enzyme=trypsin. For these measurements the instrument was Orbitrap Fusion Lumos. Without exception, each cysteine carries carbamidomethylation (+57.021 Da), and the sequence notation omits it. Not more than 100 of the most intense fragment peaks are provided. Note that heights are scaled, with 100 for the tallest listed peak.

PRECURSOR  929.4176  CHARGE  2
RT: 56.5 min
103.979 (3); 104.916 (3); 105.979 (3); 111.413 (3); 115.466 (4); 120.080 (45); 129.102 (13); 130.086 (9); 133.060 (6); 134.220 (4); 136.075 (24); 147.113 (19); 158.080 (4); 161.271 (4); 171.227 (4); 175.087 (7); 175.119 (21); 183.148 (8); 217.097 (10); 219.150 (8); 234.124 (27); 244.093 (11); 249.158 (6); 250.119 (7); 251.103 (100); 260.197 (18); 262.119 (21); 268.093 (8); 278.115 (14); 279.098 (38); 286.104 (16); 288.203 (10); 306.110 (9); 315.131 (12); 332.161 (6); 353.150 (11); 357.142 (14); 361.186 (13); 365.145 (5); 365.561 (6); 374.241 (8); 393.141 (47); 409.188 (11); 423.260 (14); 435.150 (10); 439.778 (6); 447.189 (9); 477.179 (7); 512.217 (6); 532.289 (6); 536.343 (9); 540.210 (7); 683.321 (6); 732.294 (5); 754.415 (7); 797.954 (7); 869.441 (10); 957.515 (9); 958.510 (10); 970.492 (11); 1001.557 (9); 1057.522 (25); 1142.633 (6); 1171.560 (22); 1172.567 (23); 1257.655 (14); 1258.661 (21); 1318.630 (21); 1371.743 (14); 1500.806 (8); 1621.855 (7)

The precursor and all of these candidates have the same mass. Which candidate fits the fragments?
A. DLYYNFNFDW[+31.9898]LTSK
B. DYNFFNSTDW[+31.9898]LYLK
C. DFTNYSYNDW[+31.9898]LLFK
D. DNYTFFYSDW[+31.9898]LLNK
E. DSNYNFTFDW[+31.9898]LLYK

B fits best. Matched b and y fragment ions: 1 for A, 13 for B, 1 for C, 3 for D and 5 for E.

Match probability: 90%
Annotated peaks:
251.103  a2
393.141  b3
120.080  immonium F
279.098  b2
234.124  int(NF-CO)
1057.522  y8
136.075  immonium Y
1172.567  y9 isotope
1171.560  y9
1318.630  y10
262.119  int(NF)
147.113  y1
260.197  y2
278.115  int(YN)
423.260  y3
129.102  y1-H2O
970.492  y7
409.188  int(NFF)
869.441  y6
435.150  int(TDW[+31.9898])
130.086  y1-NH3
536.343  y4
447.189  int(DW[+31.9898]L)
540.210  b4
754.415  y5
250.119  int(YN-CO)
512.217  a4
332.161  int(W[+31.9898]L)
365.145  a3